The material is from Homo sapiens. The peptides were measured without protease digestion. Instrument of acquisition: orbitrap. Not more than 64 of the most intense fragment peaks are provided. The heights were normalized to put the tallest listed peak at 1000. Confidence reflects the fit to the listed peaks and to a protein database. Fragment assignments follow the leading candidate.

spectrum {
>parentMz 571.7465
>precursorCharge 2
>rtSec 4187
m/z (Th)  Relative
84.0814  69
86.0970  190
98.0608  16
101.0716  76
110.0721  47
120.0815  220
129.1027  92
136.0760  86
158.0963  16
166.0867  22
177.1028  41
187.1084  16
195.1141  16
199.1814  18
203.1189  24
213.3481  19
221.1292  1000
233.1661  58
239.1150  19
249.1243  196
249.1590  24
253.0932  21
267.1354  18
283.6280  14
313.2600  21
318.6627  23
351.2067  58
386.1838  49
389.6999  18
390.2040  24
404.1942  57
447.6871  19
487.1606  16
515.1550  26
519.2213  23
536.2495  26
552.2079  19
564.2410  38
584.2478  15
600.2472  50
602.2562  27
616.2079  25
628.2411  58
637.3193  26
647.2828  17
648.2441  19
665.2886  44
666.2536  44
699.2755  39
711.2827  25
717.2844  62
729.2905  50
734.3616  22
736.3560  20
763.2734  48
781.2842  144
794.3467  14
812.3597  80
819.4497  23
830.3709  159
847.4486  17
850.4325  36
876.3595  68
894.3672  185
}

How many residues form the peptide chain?
A total of 9 residues.

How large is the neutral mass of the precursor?
A neutral mass of 1141.478 Da follows from (m/z − 1.00728) × 2.

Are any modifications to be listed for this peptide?
Yes. Modification(s): oxidation on M5.

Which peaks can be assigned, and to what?
86.10 immonium L/I | 110.07 immonium H | 120.08 immonium F | 166.09 y1 | 221.13 a2 | 239.12 internal-HT | 249.12 b2 | 253.09 internal-DH | 267.14 y2 | 386.18 y3-H2O | 404.19 y3 | 447.69 y7^2 | 515.16 internal-DM[Oxidation]DH | 519.22 y4 | 602.26 y5-CH4SO | 648.24 y5-H2O | 666.25 y5 | 717.28 y6-CH4SO | 763.27 y6-H2O | 781.28 y6 | 812.36 b7-CH4SO | 830.37 y7-CH4SO | 876.36 b7 | 894.37 y7

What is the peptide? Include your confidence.
TFLDM[Oxidation]DHTF
Estimated confidence: 99%
Also possible: n/a

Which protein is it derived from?
Rho GTPase-activating protein SYDE2 (SYDE2, Q5VT97), residues 724 to 732.

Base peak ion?
m/z 221.1292 represents a2, namely the first 2 residues (TF), charge 1+, minus CO.